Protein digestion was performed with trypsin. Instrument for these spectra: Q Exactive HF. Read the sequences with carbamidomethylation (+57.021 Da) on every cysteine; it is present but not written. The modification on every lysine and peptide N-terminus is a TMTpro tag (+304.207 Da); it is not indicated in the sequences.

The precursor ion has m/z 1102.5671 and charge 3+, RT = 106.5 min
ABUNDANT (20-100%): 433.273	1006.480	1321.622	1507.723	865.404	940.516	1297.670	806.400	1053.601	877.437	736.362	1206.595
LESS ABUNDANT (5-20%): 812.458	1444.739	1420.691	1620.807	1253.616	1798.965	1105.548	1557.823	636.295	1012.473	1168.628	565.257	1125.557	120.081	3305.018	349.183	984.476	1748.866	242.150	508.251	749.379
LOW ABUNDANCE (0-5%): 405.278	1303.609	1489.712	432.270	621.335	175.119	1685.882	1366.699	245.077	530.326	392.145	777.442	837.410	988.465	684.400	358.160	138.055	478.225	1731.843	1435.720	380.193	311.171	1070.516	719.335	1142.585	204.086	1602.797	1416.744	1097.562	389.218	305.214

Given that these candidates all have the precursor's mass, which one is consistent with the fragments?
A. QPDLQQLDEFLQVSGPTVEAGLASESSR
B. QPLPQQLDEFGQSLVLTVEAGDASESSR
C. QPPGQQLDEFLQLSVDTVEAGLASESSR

Option: C; peptide: QPPGQQLDEFLQLSVDTVEAGLASESSR. How many b and y ions match? 13 for A, 13 for B and 28 for C.

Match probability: 0.99
Peak assignments: F immonium at 120.081; y1 at 175.119; internal QL at 242.150; internal DE at 245.077; cleaved tag at 305.214; y3 at 349.183; internal LDE at 358.160; internal PPGQ at 380.193; internal FLQ at 389.218; internal DEF at 392.145; a1 at 405.278; b1 at 433.273; y4 at 478.225; internal PPGQQ at 508.251; b2 at 530.326; y5 at 565.257; internal PPGQQL at 621.335; y6 at 636.295; b4 at 684.400; y7 at 749.379; y8 at 806.400; b5 at 812.458; y9 at 877.437; b6 at 940.516; y10-H2O at 988.465; y10 at 1006.480; b7 at 1053.601; y11 at 1105.548; b8 at 1168.628; y12 at 1206.595; b9 at 1297.670; y13-H2O at 1303.609; y13 at 1321.622; a10 at 1416.744; y14 at 1420.691; b10 at 1444.739; y15-H2O at 1489.712; y15 at 1507.723; b11 at 1557.823; y16-H2O at 1602.797; y16 at 1620.807; b12 at 1685.882; y17-NH3 at 1731.843; y17 at 1748.866; b13 at 1798.965